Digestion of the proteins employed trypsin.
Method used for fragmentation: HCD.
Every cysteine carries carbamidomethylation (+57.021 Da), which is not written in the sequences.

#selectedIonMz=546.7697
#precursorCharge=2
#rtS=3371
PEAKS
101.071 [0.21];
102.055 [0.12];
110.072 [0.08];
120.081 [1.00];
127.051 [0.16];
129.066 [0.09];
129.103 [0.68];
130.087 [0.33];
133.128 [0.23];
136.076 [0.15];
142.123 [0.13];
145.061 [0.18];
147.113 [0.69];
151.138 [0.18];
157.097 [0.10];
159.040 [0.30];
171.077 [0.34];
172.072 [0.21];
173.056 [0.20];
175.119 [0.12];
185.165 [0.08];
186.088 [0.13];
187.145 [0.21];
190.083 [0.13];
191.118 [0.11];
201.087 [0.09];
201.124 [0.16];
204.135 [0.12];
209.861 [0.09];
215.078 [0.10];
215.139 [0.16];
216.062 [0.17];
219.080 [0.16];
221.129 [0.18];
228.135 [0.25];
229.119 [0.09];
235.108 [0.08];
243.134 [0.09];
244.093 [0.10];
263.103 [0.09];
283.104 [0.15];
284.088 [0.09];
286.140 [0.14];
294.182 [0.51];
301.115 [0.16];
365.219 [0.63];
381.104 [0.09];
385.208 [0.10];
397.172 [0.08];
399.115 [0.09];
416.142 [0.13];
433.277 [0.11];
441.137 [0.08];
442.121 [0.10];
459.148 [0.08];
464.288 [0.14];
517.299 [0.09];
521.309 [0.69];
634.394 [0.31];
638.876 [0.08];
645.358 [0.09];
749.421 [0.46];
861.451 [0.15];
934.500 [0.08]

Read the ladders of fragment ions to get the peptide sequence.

With m/z 546.7697 and charge 2+, the precursor has a neutral mass of 1091.525 Da.

The y ions, taken from the C-terminus, build up from water plus a proton (19.018):
y1 147.113: +128.095 = K
y2 294.182: +147.069 = F
y3 365.219: +71.037 = A
y4 464.288: +99.069 = V
y5 521.309: +57.021 = G
y6 634.394: +113.085 = L/I
y7 749.421: +115.027 = D
y9 934.500: +185.079 = a gap (could be A + N, or G + Q, in either order)
How far from the last y ion to MH+? 158.03 = N(+0.98) with the terminal +43.01

b series, N-terminal end first, starting from the mass of a proton (1.007):
b1 159.040: +158.033 = N(+0.98) with the terminal +43.01
b2 216.062: +57.022 = G
b4 459.148: +243.086 = a gap (could be D + Q, or E + N, or G + W, in either order)

b 216.062 plus y 749.421 differs from the neutral mass plus two protons by 128.06 = Q

Matched peptide: (+43.01)-N(+0.98)GQDLGVAFK. Calculated mass: 1091.525 Da. These steps cannot tell L from I.

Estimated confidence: secure
Peak labels:
* 147.113 = y1
* 294.182 = y2
* 365.219 = y3
* 464.288 = y4
* 521.309 = y5
* 634.394 = y6
* 749.421 = y7
* 934.500 = y9
* 159.040 = b1
* 216.062 = b2
* 459.148 = b4
* 129.103 = y1-H2O
* 130.087 = y1-NH3
* 441.137 = b4-H2O
* 442.121 = b4-NH3
* 157.097 = int(GV)
* 186.088 = int(GQ)
* 201.124 = int(DL-CO)
* 228.135 = int(GVA)
* 229.119 = int(DL)
* 244.093 = int(QD)
* 286.140 = int(DLG)
* 301.115 = int(GQD)
* 385.208 = int(DLGV)
* 101.071 = immonium Q
* 120.081 = immonium F